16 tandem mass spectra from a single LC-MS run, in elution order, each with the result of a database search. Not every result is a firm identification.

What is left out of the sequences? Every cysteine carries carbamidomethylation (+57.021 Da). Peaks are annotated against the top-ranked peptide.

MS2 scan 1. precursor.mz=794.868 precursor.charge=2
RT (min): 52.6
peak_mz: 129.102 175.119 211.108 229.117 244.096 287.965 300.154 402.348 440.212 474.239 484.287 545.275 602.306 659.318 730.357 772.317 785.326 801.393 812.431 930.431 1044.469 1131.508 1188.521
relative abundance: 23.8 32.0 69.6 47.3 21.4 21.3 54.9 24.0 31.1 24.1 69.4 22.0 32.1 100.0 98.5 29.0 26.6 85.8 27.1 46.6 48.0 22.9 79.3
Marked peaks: 175.119 (y1); 211.108 (b2-H2O); 229.117 (b2); 300.154 (b3); 440.212 (b5-H2O); 474.239 (y6); 545.275 (y7); 602.306 (y8); 659.318 (y9); 730.357 (y10); 801.393 (y11); 930.431 (b10); 1044.469 (b12); 1131.508 (y14); 1188.521 (y15)
Best hit: (ac)-SVATGSNEAAGGAGGGGAR
ID confidence: 0.99
Alternatives: n/a
Modifications: acetylation on the N-terminus; Elemental formula: C61H101N23O27; Taxon: Sus scrofa

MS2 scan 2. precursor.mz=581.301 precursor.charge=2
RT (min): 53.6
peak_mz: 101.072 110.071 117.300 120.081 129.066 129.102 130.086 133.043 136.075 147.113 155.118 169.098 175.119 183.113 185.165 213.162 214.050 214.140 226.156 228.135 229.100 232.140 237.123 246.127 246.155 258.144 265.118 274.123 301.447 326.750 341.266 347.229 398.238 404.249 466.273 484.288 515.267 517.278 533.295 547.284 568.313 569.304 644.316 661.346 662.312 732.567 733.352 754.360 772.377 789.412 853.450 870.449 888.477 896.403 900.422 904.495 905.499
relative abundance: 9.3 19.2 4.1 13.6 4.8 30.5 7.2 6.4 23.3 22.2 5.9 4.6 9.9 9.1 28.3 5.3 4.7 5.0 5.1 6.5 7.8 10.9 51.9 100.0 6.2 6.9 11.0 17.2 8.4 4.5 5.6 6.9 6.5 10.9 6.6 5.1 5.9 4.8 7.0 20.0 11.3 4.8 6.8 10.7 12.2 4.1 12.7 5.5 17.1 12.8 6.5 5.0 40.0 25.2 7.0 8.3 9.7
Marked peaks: 101.072 (immonium Q); 129.102 (y1-H2O); 130.086 (y1-NH3); 133.043 (a1); 147.113 (y1); 246.127 (a2); 258.144 (y5-H2O²⁺); 274.123 (b2); 404.249 (y4); 533.295 (y5); 644.316 (y6-NH3); 661.346 (y6); 772.377 (y7-NH3); 789.412 (y7); 888.477 (y8)
Best hit: CIVQQESGLK
ID confidence: 0.99
Alternatives: n/a
Modifications: only the fixed ones; Elemental formula: C48H84N14O17S

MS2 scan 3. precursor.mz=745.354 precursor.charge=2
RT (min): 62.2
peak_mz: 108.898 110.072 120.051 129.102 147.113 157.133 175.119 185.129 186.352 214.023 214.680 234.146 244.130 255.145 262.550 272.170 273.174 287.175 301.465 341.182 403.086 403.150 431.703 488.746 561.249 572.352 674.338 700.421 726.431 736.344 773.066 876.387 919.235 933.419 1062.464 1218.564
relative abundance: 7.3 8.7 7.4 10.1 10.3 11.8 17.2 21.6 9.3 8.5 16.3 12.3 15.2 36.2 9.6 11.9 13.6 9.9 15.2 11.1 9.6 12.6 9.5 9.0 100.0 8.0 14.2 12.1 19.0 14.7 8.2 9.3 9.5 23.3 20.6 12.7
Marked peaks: 129.102 (y1-H2O); 147.113 (y1); 157.133 (a2); 185.129 (b2); 234.146 (y2); 244.130 (internal-SGV); 561.249 (y5); 674.338 (y6); 736.344 (prec-H2O²⁺); 876.387 (y8); 933.419 (y9); 1062.464 (y10); 1218.564 (y12)
Best hit: LASGVEGSDIPDDSK
ID confidence: 0.99
Alternatives: n/a
Modifications: none; Elemental formula: C61H100N16O27; Taxon: Sus scrofa

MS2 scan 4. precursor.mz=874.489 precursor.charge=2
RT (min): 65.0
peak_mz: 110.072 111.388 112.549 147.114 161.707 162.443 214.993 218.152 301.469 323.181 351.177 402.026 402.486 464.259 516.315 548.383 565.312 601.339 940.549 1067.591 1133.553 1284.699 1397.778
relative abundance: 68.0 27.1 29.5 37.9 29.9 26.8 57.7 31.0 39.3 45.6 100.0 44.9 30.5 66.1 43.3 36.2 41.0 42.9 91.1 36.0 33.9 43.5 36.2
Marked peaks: 110.072 (immonium H); 147.114 (y1); 218.152 (y2); 323.181 (a4); 351.177 (b4); 464.259 (b5); 516.315 (y5); 565.312 (b6); 940.549 (y9); 1284.699 (y12); 1397.778 (y13)
Best hit: GGVHLTKDPEVVGQLAK
ID confidence: 0.90
Alternatives: n/a
Modifications: none; Elemental formula: C77H130N22O24

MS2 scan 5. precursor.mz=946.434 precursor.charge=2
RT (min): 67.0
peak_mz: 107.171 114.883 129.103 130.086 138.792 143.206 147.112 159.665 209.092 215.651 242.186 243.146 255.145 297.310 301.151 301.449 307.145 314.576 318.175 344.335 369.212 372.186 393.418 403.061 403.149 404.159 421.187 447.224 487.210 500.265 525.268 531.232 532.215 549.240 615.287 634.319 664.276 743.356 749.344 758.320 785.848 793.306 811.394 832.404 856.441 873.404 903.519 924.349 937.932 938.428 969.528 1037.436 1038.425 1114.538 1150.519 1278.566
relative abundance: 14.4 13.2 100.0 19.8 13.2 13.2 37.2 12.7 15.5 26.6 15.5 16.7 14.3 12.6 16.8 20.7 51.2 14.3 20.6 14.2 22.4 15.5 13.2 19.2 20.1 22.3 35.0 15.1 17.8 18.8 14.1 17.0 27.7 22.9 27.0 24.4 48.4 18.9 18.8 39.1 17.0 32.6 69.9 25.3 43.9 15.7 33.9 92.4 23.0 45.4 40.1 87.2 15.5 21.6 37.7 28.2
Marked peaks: 129.103 (y1-H2O); 130.086 (y1-NH3); 147.112 (y1); 243.146 (b2); 372.186 (b3); 487.210 (b4); 549.240 (y10-NH3²⁺); 634.319 (y6); 749.344 (y7); 758.320 (b13²⁺); 937.932 (prec-NH3²⁺); 938.428 (prec-NH3²⁺ M+1); 1114.538 (y10)
Best hit: NKEDQYDHLDAADMVK
ID confidence: 0.90
Alternatives: n/a
Modifications: none; Elemental formula: C79H122N22O30S

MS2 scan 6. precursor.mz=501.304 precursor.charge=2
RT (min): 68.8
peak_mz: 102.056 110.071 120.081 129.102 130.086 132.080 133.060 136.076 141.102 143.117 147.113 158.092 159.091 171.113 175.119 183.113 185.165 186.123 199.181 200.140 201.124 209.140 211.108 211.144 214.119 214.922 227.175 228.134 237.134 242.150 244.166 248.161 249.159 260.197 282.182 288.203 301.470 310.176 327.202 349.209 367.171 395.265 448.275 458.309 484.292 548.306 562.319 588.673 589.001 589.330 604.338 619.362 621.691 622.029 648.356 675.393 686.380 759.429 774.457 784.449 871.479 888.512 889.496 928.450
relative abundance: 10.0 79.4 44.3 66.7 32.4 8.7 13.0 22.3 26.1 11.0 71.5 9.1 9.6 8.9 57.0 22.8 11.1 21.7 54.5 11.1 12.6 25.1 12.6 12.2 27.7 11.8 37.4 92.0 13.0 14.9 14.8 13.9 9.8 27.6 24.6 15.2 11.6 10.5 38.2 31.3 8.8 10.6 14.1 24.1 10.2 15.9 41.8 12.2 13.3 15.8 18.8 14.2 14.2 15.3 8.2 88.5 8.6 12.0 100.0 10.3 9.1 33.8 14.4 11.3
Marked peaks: 129.102 (y1-H2O); 130.086 (y1-NH3); 147.113 (y1); 200.140 (a2); 211.108 (b2-NH3); 228.134 (b2); 248.161 (y2); 310.176 (b3-NH3); 327.202 (b3); 349.209 (y3); 448.275 (y4); 562.319 (y5); 871.479 (y8-NH3); 888.512 (y8)
Best hit: INVINVTTK
ID confidence: 0.99
Alternatives: n/a
Modifications: none; Elemental formula: C44H80N12O14

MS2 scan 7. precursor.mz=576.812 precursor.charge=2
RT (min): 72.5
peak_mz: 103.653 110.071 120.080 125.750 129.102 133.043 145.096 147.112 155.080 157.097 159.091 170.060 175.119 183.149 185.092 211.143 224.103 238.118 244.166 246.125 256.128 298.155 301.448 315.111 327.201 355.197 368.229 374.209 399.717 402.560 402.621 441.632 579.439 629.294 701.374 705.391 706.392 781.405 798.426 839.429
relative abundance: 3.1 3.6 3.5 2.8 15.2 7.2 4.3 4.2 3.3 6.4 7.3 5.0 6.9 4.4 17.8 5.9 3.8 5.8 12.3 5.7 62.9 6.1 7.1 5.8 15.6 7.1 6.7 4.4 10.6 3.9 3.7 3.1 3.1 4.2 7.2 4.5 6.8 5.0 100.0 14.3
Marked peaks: 155.080 (internal-PG); 157.097 (a2); 175.119 (y1); 183.149 (internal-PI-CO); 185.092 (b2); 211.143 (internal-PI); 238.118 (b3-H2O); 256.128 (b3); 327.201 (a4); 355.197 (b4); 368.229 (y3-NH3); 399.717 (y8²⁺); 701.374 (y7); 781.405 (y8-NH3); 798.426 (y8)
Best hit: SPAVPGGAMPIR
ID confidence: 0.90
Alternatives: n/a
Modifications: none; Elemental formula: C50H85N15O14S

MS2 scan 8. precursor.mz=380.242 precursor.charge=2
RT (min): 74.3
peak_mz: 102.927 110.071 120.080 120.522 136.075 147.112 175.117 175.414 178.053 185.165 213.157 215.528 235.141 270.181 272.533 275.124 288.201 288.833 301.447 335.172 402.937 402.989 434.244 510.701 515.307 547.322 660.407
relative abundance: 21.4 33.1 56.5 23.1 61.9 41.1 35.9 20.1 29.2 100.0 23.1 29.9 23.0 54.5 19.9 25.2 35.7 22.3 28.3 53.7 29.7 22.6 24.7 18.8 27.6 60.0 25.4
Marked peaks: 147.112 (y1); 185.165 (a2); 213.157 (b2); 270.181 (internal-LVG); 335.172 (y3); 434.244 (y4); 547.322 (y5); 660.407 (y6)
Best hit: VLLVGMK
ID confidence: 0.99
Alternatives: n/a
Modifications: none; Elemental formula: C35H66N8O8S; Taxon: Sus scrofa

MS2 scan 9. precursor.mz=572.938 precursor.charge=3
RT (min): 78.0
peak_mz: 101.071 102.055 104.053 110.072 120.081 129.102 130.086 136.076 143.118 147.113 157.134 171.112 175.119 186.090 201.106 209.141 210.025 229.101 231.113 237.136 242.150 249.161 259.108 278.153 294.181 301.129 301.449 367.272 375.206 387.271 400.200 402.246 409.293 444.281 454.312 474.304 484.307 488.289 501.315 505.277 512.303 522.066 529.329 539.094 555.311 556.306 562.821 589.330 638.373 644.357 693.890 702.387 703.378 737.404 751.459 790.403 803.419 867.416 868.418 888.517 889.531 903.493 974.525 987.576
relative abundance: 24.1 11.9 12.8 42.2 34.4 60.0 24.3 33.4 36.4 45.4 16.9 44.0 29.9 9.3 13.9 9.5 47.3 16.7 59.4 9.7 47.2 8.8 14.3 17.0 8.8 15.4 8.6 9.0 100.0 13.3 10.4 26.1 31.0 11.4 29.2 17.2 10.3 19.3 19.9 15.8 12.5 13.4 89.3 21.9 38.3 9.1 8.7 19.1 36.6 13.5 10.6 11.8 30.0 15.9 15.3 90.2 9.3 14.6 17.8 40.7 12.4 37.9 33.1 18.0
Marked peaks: 101.071 (immonium Q); 110.072 (immonium H); 120.081 (immonium F); 129.102 (y1-H2O); 130.086 (y1-NH3); 147.113 (y1); 231.113 (a2); 259.108 (b2); 803.419 (y7)
Best hit: (pyro)-QFQDAGHFDADNIKK
ID confidence: 0.60
Alternatives: n/a

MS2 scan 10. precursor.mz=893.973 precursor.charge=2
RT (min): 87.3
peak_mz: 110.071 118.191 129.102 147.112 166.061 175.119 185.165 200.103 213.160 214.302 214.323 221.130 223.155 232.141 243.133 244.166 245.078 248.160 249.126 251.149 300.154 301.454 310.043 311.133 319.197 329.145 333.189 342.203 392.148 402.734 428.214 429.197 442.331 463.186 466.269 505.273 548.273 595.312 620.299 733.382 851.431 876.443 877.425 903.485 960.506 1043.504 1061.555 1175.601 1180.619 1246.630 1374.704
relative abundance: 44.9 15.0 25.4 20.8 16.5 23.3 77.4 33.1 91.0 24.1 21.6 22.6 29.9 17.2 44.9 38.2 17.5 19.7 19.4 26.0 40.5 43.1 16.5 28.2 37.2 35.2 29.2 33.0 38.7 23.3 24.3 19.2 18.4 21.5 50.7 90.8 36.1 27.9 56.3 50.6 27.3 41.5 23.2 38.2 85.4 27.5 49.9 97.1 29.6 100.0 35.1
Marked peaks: 175.119 (y1); 185.165 (a2); 200.103 (internal-AQ); 213.160 (b2); 232.141 (y2); 243.133 (internal-LE); 311.133 (internal-EAQ-H2O); 329.145 (internal-EAQ); 333.189 (y3); 342.203 (b3); 505.273 (y5); 595.312 (b6-NH3); 620.299 (y6); 733.382 (y7); 903.485 (y9); 960.506 (y10); 1061.555 (y11); 1175.601 (y12); 1246.630 (y13); 1374.704 (y14)
Best hit: VLEAQANTGGIIDTATGR
ID confidence: 0.90
Alternatives: n/a
Modifications: none; Elemental formula: C74H127N23O28

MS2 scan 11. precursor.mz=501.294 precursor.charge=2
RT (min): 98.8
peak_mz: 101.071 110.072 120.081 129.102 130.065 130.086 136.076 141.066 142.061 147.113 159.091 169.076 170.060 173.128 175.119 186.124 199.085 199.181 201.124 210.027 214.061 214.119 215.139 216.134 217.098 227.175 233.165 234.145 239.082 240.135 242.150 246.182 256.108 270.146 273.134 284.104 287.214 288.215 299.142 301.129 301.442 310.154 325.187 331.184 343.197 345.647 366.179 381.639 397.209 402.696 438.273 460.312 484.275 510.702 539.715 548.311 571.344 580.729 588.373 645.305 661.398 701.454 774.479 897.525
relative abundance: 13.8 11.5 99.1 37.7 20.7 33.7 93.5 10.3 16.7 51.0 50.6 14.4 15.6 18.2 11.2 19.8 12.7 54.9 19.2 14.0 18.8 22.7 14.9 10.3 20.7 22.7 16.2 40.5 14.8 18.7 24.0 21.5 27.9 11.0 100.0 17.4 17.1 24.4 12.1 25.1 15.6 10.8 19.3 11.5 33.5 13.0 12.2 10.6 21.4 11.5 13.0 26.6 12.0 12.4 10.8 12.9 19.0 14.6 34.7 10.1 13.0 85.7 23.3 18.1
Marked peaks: 101.071 (immonium Q); 129.102 (y1-H2O); 130.086 (y1-NH3); 147.113 (y1); 159.091 (immonium W); 246.182 (y2); 273.134 (a2); 284.104 (b2-NH3); 301.129 (b2); 325.187 (internal-IQT-H2O); 343.197 (internal-IQT); 460.312 (y4); 571.344 (y5-NH3); 588.373 (y5); 701.454 (y6)
Best hit: NWIQTIVK
ID confidence: 0.99
Alternatives: n/a
Modifications: none; Elemental formula: C47H76N12O12

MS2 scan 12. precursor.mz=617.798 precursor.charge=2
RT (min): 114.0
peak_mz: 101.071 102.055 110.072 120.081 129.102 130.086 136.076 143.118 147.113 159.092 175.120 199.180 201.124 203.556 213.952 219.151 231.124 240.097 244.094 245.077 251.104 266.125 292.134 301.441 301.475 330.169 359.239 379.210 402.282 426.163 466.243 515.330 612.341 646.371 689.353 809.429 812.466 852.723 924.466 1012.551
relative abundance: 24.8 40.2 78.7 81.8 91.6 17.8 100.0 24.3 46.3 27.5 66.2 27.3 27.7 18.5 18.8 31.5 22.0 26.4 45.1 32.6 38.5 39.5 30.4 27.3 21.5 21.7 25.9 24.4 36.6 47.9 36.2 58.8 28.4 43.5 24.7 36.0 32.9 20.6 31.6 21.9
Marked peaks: 101.071 (immonium Q); 136.076 (immonium Y); 175.120 (y1); 244.094 (internal-AGD); 359.239 (y3); 426.163 (b5); 515.330 (y5); 646.371 (y6); 809.429 (y7); 924.466 (y8)
Best hit: (pyro)-QAAGDYMGVALR
ID confidence: 0.99
Alternatives: n/a
Modifications: cyclisation to pyroglutamate on the N-terminus; Elemental formula: C53H83N15O17S

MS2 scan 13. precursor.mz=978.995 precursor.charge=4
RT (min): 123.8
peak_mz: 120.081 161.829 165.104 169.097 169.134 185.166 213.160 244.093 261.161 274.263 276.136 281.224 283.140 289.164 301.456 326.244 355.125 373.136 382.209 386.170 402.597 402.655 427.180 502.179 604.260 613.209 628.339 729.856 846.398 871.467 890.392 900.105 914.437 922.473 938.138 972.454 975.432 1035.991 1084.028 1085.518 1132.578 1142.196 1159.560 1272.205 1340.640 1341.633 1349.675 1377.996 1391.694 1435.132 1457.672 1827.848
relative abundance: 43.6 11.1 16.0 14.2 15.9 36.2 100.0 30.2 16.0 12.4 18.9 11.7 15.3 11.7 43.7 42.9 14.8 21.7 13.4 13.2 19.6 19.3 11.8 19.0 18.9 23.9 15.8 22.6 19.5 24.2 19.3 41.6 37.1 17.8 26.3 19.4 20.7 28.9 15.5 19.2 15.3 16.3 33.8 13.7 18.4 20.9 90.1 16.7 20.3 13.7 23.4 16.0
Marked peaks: 120.081 (immonium F); 169.097 (internal-PA); 185.166 (a2); 213.160 (b2); 244.093 (internal-EN); 283.140 (internal-PAN); 289.164 (y2); 326.244 (b3); 355.125 (internal-EEN-H2O); 373.136 (internal-EEN); 382.209 (internal-PANV); 604.260 (y5); 628.339 (internal-PANVFV); 846.398 (y7); 900.105 (y25³⁺); 914.437 (y17²⁺); 975.432 (y8); 1035.991 (y19²⁺); 1085.518 (y20²⁺); 1132.578 (b20-H2O²⁺); 1340.640 (y25-H2O²⁺); 1349.675 (y25²⁺); 1457.672 (y13); 1827.848 (y17)
Best hit: VLIFQEENEIPANVFVKDPVSSPAEGKEELADENR
ID confidence: 0.90
Alternatives: n/a
Modifications: none; Elemental formula: C172H270N44O60

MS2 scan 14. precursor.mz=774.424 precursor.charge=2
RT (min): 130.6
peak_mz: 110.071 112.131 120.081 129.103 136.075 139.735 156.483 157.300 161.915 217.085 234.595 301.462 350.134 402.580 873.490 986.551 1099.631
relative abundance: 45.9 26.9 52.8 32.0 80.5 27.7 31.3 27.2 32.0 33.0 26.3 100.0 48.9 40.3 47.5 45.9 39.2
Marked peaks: 136.075 (immonium Y); 350.134 (b3); 873.490 (y8); 986.551 (y9); 1099.631 (y10)
Best hit: GEYVLLEAGLTNLR
ID confidence: 0.90
Alternatives: n/a
Modifications: none; Elemental formula: C69H114N18O22

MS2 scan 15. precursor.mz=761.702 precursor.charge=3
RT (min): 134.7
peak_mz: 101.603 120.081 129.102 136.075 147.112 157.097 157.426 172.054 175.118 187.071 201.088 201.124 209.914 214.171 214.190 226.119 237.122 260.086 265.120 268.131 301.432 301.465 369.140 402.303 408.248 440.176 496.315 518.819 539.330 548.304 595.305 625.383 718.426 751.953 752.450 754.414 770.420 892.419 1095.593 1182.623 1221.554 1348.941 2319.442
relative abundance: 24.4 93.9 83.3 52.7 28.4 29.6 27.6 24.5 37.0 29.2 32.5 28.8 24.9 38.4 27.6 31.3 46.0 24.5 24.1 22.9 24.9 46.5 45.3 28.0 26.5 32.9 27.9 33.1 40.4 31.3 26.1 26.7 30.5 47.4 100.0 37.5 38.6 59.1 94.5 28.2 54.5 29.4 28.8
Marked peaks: 175.118 (y1); 201.088 (b2); 369.140 (b4-H2O); 440.176 (b5-H2O); 548.304 (y9²⁺); 625.383 (y5); 754.414 (y6); 1095.593 (y9); 1182.623 (y10)
Best hit: EAADAIDAEGASSPLMELLHSR
ID confidence: 0.90
Alternatives: n/a
Modifications: none; Elemental formula: C95H155N27O36S

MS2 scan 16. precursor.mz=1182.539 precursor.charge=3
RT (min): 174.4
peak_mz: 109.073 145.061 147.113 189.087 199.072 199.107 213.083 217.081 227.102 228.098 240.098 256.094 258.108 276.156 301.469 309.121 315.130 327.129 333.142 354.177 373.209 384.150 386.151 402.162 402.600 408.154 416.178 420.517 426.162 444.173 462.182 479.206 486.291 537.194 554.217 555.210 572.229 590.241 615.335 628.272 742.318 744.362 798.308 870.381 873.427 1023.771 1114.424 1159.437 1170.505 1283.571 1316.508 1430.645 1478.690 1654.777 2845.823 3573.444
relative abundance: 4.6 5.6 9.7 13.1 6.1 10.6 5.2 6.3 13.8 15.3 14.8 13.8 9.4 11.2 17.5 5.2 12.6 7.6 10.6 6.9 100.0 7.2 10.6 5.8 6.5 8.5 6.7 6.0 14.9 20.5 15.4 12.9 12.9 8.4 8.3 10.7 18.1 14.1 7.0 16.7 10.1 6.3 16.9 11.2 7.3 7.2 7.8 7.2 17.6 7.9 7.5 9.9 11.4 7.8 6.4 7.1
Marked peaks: 145.061 (internal-GS); 147.113 (y1); 189.087 (b2); 199.072 (internal-SE-H2O); 199.107 (internal-PE-CO); 217.081 (internal-SE); 227.102 (internal-PE); 228.098 (b3-H2O); 240.098 (internal-EQ-H2O); 258.108 (internal-EQ); 276.156 (y2); 315.130 (b4-H2O); 333.142 (b4); 354.177 (internal-QPAG); 373.209 (y3); 386.151 (internal-PAGC); 402.162 (internal-GSEQ); 444.173 (b5-H2O); 462.182 (b5); 486.291 (y4); 572.229 (b6-H2O); 590.241 (b6); 615.335 (y5); 628.272 (internal-PAGCLE); 873.427 (y7); 1170.505 (y9); 1478.690 (y25²⁺); 1654.777 (y13)
Best hit: STGSEQPAGCLENQVSVFLEEICHEEEIPEK
ID confidence: 0.90
Alternatives: n/a
Modifications: only the fixed ones; Elemental formula: C149H233N39O57S2; Taxon: Sus scrofa

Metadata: The material is from Sus scrofa domesticus. The protein sample was treated with trypsin for digestion. MS instrument: Q Exactive HF | fragmentation: HCD.